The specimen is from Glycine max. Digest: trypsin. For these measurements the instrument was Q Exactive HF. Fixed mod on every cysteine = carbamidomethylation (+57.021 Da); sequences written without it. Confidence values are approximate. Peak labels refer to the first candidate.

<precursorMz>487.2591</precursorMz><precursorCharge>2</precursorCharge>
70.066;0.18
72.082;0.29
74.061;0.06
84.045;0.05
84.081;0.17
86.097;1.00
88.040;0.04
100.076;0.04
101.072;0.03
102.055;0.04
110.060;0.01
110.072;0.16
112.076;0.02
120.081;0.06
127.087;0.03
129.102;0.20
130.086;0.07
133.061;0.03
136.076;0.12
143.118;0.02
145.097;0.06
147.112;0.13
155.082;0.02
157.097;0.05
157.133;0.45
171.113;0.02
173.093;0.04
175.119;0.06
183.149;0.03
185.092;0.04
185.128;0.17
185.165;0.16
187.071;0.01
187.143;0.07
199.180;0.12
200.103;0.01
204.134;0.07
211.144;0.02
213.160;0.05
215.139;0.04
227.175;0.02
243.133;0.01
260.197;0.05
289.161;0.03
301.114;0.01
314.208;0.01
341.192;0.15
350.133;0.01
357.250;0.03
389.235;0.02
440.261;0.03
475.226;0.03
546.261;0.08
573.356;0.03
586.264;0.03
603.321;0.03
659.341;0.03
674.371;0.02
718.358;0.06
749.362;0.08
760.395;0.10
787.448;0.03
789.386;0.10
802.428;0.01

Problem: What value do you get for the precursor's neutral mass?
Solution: 972.504 Da, calculated as (m/z − 1.00728) × 2.

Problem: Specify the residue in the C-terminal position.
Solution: Lysine [K].

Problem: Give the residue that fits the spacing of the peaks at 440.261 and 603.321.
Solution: The spacing comes out at 163.060. That corresponds to tyrosine (Y), residue mass 163.063.

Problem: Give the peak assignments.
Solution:
* 147.112 = y1 +K
* 204.134 = y2 +G
* 341.192 = y3 +H
* 440.261 = y4 +V
* 603.321 = y5 +Y
* 789.386 = y7 +AD
* 185.128 = b2 +AL
* 129.102 = y1-H2O
* 130.086 = y1-NH3
* 157.133 = a2
* 187.071 = int AD
* 350.133 = int ADY
* 72.082 = imm(V)
* 84.081 = imm(K-NH3)
* 86.097 = imm(L/I)
* 88.040 = imm(D)
* 110.072 = imm(H)
* 136.076 = imm(Y)

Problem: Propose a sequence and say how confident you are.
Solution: ALADYVHGK
Posterior probability: 99%

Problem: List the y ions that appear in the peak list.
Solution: y1, y2, y3, y4, y5 and y7.

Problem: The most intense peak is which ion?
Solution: mz=86.097; ion=imm(L/I); description=the immonium ion of leucine or isoleucine